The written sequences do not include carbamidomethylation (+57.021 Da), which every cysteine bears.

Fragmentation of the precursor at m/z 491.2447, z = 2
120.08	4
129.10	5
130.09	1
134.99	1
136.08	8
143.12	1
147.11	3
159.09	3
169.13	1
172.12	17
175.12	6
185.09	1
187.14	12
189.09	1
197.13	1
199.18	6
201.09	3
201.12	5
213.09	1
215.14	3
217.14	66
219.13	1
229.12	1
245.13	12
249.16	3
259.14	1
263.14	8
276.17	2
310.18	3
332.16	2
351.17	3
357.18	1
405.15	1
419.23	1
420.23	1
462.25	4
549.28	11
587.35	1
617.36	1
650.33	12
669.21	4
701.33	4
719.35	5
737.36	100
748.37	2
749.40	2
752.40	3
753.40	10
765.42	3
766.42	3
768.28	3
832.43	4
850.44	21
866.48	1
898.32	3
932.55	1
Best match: MLSTSWTR
Confidence in the match: confident, 99%
Could also be: none in contention
Elemental formula: C42H68N12O13S; Error: -0.1 ppm; Cleavages seen: 7 of 7; Neutral mass: 980.475 Da; Residues whose order the peaks leave open: none
Annotation: 737.36 is y6; 217.14 is a2; 850.44 is y7; 245.13 is b2; 650.33 is y5; 549.28 is y4; 175.12 is y1; 719.35 is y6-H2O; 201.12 is int. LS; 832.43 is y7-H2O; 462.25 is y3; 159.09 is immonium W; 332.16 is b3; 276.17 is y2; 259.14 is y2-NH3; 189.09 is int. ST

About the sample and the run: Organism: Homo sapiens. Method used for fragmentation: HCD.